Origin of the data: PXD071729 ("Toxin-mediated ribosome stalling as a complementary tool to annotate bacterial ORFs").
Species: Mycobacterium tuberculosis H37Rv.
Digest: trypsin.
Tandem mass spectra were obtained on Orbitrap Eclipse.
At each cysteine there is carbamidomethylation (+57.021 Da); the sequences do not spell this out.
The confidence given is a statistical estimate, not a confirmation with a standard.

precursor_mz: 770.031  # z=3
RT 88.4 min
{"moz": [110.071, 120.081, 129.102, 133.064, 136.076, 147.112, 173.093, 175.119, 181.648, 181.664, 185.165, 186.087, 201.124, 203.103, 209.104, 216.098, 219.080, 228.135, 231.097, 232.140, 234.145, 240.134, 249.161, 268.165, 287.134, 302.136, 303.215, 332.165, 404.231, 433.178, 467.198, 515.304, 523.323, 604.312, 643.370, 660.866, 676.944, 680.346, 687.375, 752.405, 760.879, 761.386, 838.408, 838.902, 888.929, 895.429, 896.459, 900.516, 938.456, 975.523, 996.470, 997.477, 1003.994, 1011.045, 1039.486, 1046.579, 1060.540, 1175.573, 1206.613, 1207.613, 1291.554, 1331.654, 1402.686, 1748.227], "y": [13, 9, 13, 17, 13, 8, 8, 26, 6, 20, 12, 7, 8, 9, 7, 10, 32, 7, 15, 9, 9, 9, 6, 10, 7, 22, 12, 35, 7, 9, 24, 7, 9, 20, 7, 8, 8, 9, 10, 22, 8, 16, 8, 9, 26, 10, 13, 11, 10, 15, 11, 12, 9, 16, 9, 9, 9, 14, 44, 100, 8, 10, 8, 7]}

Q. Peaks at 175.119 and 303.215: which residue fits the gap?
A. Gap of 128.096 observed, consistent with residue mass 128.095 for lysine (K).

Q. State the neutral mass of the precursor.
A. Result 2307.071 Da; calc: (m/z − 1.00728) × 3.

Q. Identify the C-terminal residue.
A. Arginine (R).

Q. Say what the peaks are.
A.
m/z 175.119: y1
m/z 303.215: y2
m/z 515.304: y4
m/z 687.375: y6
m/z 1060.540: y9
m/z 1175.573: y10
m/z 1331.654: y12
m/z 1402.686: y13
m/z 838.408: y16^2
m/z 888.929: y17^2
m/z 938.456: y18^2
m/z 1003.994: y19^2
m/z 1039.486: y20^2
m/z 231.097: b2
m/z 302.136: b3
m/z 433.178: b4
m/z 203.103: a2
m/z 216.098: int(SAG)
m/z 228.135: int(AGV)
m/z 287.134: int(ASAG)
m/z 332.165: int(MVT)
m/z 838.902: y16^2+i

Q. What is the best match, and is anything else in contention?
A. TEAMVTDASAGVDMLEATPDKR [99%]

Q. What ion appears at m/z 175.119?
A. That peak, m/z 175.119, is y1: the last residue (R), charge 1+.

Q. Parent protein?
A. Probable ATP/GTP-binding protein (Rv3362c, O50391), residues 41 to 62.